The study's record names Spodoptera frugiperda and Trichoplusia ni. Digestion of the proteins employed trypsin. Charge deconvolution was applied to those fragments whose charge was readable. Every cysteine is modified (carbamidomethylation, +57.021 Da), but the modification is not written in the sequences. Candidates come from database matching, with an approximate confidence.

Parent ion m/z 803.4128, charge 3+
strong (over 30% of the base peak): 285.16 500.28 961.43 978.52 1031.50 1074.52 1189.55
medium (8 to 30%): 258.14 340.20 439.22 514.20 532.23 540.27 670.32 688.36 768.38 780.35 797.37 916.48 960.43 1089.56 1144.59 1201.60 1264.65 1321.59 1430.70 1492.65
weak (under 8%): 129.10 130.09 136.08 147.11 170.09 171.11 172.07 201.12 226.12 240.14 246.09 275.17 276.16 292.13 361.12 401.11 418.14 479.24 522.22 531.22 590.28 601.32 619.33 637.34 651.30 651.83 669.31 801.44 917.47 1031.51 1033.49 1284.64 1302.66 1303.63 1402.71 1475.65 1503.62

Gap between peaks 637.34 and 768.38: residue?
The gap amounts to 131.04; the matching residue is methionine (M) at residue mass 131.04.

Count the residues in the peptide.
Residues: 21.

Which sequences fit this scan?
LRETTSIDDLGTQPLMHPQQK
Assignment confidence: 0.99

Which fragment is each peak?
y1-H2O+ (129.10), y1-NH3+ (130.09), y1+ (147.11), y2-NH3+ (258.14), y2+ (275.17), int. PLMH (479.24), b4+ (500.28), b5+ (601.32), y5+ (637.34), b12++ (651.83), b6+ (688.36), y6+ (768.38), b7+ (801.44), b8+ (916.48), y8+ (978.52), b9+ (1031.50), y9-NH3+ (1089.56), b10+ (1144.59), b11+ (1201.60), y11+ (1264.65), b12-H2O+ (1284.64), b12+ (1302.66), a13+ (1402.71), b13+ (1430.70)

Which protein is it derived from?
Succinate dehydrogenase assembly factor 4, mitochondrial (LOC113493475, A0A7E5VGA6, Trichoplusia ni), residues 55 to 75.

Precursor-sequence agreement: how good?
Since the calculated m/z is 803.4128, the error works out to 0.0 ppm.

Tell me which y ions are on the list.
y1, y2, y5, y6, y8 and y11.